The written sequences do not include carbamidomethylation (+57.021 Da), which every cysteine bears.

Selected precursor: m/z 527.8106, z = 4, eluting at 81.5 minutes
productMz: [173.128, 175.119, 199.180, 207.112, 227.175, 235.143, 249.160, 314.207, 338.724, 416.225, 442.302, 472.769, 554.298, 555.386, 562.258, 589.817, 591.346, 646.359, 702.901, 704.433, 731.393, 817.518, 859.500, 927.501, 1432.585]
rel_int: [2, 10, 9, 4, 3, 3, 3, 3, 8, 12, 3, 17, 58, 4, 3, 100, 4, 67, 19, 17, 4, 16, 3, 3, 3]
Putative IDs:
1. VYKSLLLLAYLIRNGSER (very strong)
Mods: none
Formula: C97H162N26O26
Calculated mass: 2107.2154 Da
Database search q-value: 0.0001
Source protein: Clathrin interactor 1 (Clint1, Q99KN9)
Residues: 87-104
Assignments:
ion	m/z
y1+	175.119
int LL-CO	199.180
int LL	227.175
a2+	235.143
int SLL	314.207
y7++	416.225
int KSLL	442.302
y8++	472.769
y9++	554.298
y5+	562.258
y10++	589.817
b5+	591.346
y11++	646.359
y12++	702.901
b6+	704.433
b7+	817.518
y15++	859.500
y8-NH3+	927.501

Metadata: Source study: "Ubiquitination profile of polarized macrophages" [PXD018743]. Organism: Mus musculus. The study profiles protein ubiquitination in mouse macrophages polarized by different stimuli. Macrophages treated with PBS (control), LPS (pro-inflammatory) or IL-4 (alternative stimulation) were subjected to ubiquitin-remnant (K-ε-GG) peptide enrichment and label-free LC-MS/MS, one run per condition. Conditions of this sample: material: macrophages; treatment: lipopolysaccharide; extract: K-ε-GG ubiquitin remnant peptide enrichment. The proteins were cleaved with trypsin. Fragmentation was carried out by HCD, with Q Exactive as the instrument.